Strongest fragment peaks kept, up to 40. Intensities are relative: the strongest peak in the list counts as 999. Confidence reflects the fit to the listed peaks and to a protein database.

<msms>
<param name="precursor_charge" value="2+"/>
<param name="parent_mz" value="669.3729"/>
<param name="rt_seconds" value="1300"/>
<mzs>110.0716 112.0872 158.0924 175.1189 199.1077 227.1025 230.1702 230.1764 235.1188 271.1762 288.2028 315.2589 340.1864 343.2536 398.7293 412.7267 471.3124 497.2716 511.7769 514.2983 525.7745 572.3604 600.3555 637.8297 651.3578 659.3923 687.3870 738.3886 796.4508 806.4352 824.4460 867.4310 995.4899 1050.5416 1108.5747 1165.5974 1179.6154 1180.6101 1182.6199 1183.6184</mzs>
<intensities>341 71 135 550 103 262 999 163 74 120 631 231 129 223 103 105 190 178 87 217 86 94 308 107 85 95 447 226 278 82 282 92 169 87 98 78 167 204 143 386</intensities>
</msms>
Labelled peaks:
imm. H	110.0716
imm. R-NH3	112.0872
y1-NH3	158.0924
y1	175.1189
int(PE-CO)	199.1077
int(PE)	227.1025
cleaved tag	230.1702
int(HP)	235.1188
y2-NH3	271.1762
y2	288.2028
a1	315.2589
int(PEL)	340.1864
b1	343.2536
b5²⁺	412.7267
b2	471.3124
y4-NH3	497.2716
y4	514.2983
b7²⁺	525.7745
a3	572.3604
b3	600.3555
y5	651.3578
a4	659.3923
b4	687.3870
y6	738.3886
a5	796.4508
b5-H2O	806.4352
b5	824.4460
y7	867.4310
y8	995.4899
b7	1050.5416
Sequences that fit: {"[TMT6plex]-IQESHPELR": "very strong"}
Calculated mass: 1336.7302 Da | Mass error: +0.8 ppm | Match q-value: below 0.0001 | Organism: Homo sapiens | Order taken from the database: P6-E7

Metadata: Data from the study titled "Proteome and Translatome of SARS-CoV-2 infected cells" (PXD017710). Taxon: Homo sapiens. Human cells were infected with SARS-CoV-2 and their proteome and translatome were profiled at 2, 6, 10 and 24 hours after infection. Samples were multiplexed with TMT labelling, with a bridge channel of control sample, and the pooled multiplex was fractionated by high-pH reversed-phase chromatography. Protein digestion was performed with trypsin. How were the spectra acquired? On Q Exactive HF, using HCD.